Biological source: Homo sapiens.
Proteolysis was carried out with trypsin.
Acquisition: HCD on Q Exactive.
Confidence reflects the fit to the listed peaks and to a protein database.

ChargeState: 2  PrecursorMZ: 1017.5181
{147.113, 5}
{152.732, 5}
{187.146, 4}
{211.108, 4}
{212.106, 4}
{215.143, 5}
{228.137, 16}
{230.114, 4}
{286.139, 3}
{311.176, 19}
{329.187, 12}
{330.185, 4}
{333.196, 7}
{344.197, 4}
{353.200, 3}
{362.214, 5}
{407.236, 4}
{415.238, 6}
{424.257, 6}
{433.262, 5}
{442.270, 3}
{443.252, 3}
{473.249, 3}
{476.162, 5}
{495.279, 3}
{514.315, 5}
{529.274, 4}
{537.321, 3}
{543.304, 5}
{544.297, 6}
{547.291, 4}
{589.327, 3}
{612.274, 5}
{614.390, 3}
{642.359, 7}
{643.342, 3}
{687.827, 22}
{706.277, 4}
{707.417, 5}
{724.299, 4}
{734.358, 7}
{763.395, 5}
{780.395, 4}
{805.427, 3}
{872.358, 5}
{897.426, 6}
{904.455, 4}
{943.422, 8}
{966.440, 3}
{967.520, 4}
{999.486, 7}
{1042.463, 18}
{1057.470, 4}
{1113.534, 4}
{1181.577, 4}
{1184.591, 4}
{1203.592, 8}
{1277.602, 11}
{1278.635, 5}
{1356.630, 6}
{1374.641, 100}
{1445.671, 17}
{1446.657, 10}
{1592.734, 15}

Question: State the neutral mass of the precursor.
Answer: 2033.022 Da = 2 × (m/z − 1.00728).

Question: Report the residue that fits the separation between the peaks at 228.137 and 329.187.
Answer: The interval measures 101.050 and matches threonine (T), residue mass 101.048.

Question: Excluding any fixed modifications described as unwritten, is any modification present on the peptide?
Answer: No reportable modification.

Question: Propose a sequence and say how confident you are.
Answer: VQTIFAPPNTSDMEAVWK [very strong]

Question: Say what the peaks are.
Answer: y1 147.113, int. TI-CO 187.146, b2-NH3 211.108, int. PN 212.106, int. TI 215.143, b2 228.137, int. QT 230.114, b3-H2O 311.176, b3 329.187, y2 333.196, y3-NH3 415.238, b4-H2O 424.257, b4 442.270, b5 589.327, b6-H2O 642.359, b6-NH3 643.342, y12++ 687.827, y6 763.395, y11 1277.602, y12-H2O 1356.630, y12 1374.641, y13 1445.671, y14 1592.734

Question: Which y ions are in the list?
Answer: y1, y2, y6, y11, y12, y13 and y14.

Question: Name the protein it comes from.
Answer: Vesicle-associated membrane protein-associated protein A (VAPA, Q9P0L0), residues 97 to 114.

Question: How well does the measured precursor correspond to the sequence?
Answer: By calculation the m/z is 1017.5037, which means an error of +14.2 ppm.

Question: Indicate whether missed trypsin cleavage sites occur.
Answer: No.